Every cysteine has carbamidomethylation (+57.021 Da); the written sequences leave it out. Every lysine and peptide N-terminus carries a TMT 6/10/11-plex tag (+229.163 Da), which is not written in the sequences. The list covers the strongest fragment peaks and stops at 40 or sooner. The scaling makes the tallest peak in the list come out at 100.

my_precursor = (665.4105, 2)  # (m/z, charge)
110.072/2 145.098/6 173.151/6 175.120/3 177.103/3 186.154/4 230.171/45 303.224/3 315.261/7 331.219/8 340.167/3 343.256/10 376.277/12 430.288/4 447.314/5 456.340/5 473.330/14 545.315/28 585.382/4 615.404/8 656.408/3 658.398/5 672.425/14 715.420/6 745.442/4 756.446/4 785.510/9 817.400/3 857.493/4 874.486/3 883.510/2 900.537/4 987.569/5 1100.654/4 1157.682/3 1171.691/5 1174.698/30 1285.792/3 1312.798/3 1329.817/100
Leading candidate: TVDIGPAAK
Confidence: near certain
Mods: only the fixed ones; Mass error: -0.4 ppm; Explained intensity: 65%; Backbone bonds with an ion: 7 of 8; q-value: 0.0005; Source protein: ABC transporter substrate-binding protein (H16_A1399, Q0KBT6); Residues: 202-210; Observed mass: 1328.806 Da; Residues the ladder does not order: P6-A7
Matched peaks:
230.17,cleaved tag
303.22,a1
331.22,b1
376.28,y1
430.29,b2
447.31,y2
545.32,b3
615.40,y4
656.41,prec-H2O^2+
658.40,b4
672.43,y5
715.42,b5
785.51,y6
883.51,b7
900.54,y7
1329.82,prec

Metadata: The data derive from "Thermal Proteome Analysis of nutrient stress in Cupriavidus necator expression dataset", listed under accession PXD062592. Organism(s): Cupriavidus necator H16. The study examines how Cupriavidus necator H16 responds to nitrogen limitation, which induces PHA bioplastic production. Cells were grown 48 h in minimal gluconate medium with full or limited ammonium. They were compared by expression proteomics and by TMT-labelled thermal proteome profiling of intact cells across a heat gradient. Recorded for this sample: strain: H16; material: cells. Proteolysis: trypsin. The mass spectrometer used for acquisition was Q Exactive. Fragment peaks have been charge-reduced to 1+ wherever their charge could be determined.